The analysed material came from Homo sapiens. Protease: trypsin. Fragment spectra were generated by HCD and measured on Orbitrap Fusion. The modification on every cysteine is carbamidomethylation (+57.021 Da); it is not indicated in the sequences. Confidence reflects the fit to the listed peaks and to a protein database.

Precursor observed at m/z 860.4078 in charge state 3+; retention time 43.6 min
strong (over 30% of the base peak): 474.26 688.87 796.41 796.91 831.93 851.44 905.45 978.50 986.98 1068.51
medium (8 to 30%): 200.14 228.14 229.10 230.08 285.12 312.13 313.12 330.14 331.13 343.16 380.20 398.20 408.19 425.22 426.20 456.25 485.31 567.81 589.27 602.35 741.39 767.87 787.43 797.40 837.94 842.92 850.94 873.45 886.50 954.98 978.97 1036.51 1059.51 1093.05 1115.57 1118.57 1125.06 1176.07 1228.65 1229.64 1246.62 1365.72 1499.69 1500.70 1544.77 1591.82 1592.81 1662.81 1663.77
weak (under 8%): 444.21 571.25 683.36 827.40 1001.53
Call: N[Deamidated]GGTLYYM[Oxidation]APEHLNDVNAKPTEK
Match confidence: strong
Error: +0.2 ppm
Share of listed intensity explained: 58%
Backbone bonds with an ion: 15 of 22
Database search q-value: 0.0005
Source protein: Receptor-interacting serine/threonine-protein kinase 1 (RIPK1, Q13546)
Residues: 186-208
Organism: Homo sapiens
Peak assignments: 200.14 is internal AK; 228.14 is internal LN; 230.08 is b3+; 313.12 is b4-H2O+; 331.13 is b4+; 343.16 is internal LND; 380.20 is internal EHL; 426.20 is b5-H2O+; 444.21 is b5+; 456.25 is y4-H2O+; 474.26 is y4+; 589.27 is b6-H2O+; 602.35 is y5+; 683.36 is y12++; 787.43 is y7+; 796.41 is y14++; 796.91 is y14++ isotope; 831.93 is y15++; 873.45 is y16-CH4SO++; 886.50 is y8+; 905.45 is y16++; 954.98 is y17-CH4SO++; 986.98 is y17++; 1001.53 is y9+; 1036.51 is y18-CH4SO++; 1059.51 is y18-H2O++; 1068.51 is y18++; 1093.05 is y19-CH4SO++; 1115.57 is y10+; 1125.06 is y19++; 1228.65 is y11+; 1365.72 is y12+; 1591.82 is y14+; 1592.81 is y14+ isotope